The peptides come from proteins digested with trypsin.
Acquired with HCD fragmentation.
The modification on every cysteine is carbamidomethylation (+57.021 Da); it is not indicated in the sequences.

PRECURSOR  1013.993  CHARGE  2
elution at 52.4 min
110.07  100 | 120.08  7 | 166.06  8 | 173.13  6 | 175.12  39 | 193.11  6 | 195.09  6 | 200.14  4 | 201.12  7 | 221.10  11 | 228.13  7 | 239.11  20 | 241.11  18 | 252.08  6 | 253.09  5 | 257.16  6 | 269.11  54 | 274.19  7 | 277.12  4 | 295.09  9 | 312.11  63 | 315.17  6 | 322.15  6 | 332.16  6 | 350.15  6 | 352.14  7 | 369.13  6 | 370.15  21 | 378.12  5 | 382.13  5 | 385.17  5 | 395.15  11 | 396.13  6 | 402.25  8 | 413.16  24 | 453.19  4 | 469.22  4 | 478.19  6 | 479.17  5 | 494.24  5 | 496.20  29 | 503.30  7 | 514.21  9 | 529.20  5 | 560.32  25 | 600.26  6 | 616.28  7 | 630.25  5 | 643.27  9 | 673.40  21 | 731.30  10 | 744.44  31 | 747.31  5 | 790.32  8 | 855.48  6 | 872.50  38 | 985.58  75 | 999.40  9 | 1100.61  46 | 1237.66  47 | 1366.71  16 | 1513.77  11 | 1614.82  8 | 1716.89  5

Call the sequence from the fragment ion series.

Taking the precursor at m/z 1013.993 with its charge of 2+, we get a neutral mass of 2025.971 Da.

y fragments, read from the C-terminus, starting with one water and one proton (19.018):
y1 175.12: +156.10 = R
y2 274.19: +99.07 = V
y3 402.25: +128.06 = Q
y4 503.30: +101.05 = T
y5 560.32: +57.02 = G
y6 673.40: +113.08 = L/I
y7 744.44: +71.04 = A
y8 872.50: +128.06 = Q
y9 985.58: +113.08 = L/I
y10 1100.61: +115.03 = D
y11 1237.66: +137.05 = H
y12 1366.71: +129.05 = E
y13 1513.77: +147.06 = F
y14 1614.82: +101.05 = T
Subtract the last y ion from the whole peptide (MH+): 412.16 = an unread stretch

Beginning at a proton (1.007), read the b ions from the N-terminus:
b(n) 312.11: +311.10 = an unread stretch
b(n) 413.16: +101.05 = T
b(n) 514.21: +101.05 = T
b(n) 790.32: +276.11 = a mass that would fit E + F

What the steps support is [gap 311.10]TTFEHDLQALGTQVR; they leave the rest open. L = Leu or Ile.

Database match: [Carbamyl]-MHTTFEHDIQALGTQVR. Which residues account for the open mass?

311.10: [Carbamyl]-MH, 311.105 by calculation
Calculated mass 2025.969 Da; observed 2025.971 Da.

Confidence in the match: 0.99
Explained peaks: {"110.07": "H immonium", "120.08": "F immonium", "175.12": "y1", "200.14": "internal QV-CO", "221.10": "internal HT-H2O", "228.13": "internal QV", "239.11": "internal HT", "253.09": "internal HD", "257.16": "y2-NH3", "274.19": "y2", "277.12": "internal FE", "312.11": "b2", "382.13": "internal EHD", "385.17": "a3", "395.15": "b3-H2O", "402.25": "y3", "413.16": "b3", "494.24": "internal HDIQ", "496.20": "b4-H2O", "503.30": "y4", "514.21": "b4", "529.20": "internal FEHD", "560.32": "y5", "643.27": "b5-H2O", "673.40": "y6", "744.44": "y7", "790.32": "b6", "855.48": "y8-NH3", "872.50": "y8", "985.58": "y9", "1100.61": "y10", "1237.66": "y11", "1366.71": "y12", "1513.77": "y13", "1614.82": "y14"}